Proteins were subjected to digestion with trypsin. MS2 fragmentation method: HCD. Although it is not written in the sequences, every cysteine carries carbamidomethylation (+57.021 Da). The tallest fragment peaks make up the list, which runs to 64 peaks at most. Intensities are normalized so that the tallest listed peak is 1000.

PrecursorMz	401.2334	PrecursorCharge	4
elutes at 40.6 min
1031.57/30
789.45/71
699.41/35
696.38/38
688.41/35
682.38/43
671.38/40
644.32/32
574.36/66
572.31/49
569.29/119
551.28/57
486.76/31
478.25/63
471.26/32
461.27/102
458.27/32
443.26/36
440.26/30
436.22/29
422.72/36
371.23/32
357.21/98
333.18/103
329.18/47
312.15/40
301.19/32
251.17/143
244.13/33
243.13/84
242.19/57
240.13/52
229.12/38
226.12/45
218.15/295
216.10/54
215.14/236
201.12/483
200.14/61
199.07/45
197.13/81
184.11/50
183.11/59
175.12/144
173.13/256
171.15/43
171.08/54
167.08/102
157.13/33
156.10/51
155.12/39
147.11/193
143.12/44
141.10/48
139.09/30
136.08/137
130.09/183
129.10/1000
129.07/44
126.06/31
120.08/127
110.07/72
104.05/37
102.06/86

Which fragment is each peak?
y1 147.11; y2 218.15; y3 333.18; y4 461.27; y5 574.36; y6 688.41; y7 789.45; y9 1031.57; b2 243.13; y1-H2O 129.10; y1-NH3 130.09; y2-H2O 200.14; y2-NH3 201.12; y4-H2O 443.26; y6-NH3 671.38; b3-H2O 312.15; b6-H2O 682.38; a2 215.14; internal-ITN 329.18; internal-IKE 371.23; internal-NLKD 471.26; Imm-E 102.06

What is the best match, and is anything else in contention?
* LESIKEITNLKDAK, probability 0.99

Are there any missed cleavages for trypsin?
Missed cleavage count: 2; located after K5 and K11.

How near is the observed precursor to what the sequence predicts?
The calculated m/z is 401.2332, so the error is +0.6 ppm.

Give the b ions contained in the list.
b2.